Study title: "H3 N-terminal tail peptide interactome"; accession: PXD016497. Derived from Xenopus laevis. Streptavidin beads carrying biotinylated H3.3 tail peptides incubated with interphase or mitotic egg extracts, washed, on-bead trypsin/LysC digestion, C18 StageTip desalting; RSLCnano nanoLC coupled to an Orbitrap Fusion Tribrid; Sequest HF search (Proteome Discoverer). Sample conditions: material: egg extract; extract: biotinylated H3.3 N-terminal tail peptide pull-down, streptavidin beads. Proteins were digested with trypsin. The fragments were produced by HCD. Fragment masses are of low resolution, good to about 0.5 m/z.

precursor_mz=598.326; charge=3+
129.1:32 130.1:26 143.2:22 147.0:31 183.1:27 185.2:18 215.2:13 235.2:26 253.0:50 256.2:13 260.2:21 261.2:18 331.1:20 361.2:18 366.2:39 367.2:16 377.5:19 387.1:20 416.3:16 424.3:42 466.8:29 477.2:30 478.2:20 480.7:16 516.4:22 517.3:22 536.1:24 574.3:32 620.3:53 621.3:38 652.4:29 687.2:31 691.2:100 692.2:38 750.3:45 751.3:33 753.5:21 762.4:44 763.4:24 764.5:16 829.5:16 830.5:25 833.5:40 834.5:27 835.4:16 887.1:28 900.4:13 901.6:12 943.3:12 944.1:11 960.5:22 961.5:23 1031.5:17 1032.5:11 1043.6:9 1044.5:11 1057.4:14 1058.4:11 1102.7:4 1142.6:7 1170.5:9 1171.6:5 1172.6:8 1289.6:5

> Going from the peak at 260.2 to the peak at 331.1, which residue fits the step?
The observed gap, 70.9, agrees with the residue mass of alanine (A), 71.0.

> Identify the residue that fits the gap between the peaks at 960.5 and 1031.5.
The spacing comes out at 71.0. That corresponds to alanine (A), residue mass 71.0.

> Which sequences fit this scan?
SSVPHLEPLAAACSVALK 0.99

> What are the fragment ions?
129.1 → y1-H2O+
147.0 → y1+ or a2+
260.2 → y2+
331.1 → y3+
424.3 → b8++
480.7 → b9++
516.4 → b10++
517.3 → y5+
620.3 → y6+
691.2 → y7+
692.2 → y7+ isotope
750.3 → b7+
762.4 → y8+
763.4 → y8+ isotope
833.5 → y9+
834.5 → y9+ isotope
960.5 → b9+
1031.5 → b10+
1032.5 → b10+ isotope
1043.6 → y11+
1102.7 → b11+
1172.6 → y12+

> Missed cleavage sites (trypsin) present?
None were missed.

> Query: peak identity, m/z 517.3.
mz=517.3; ion=y5+; description=the last 5 residues (SVALK), charge 1+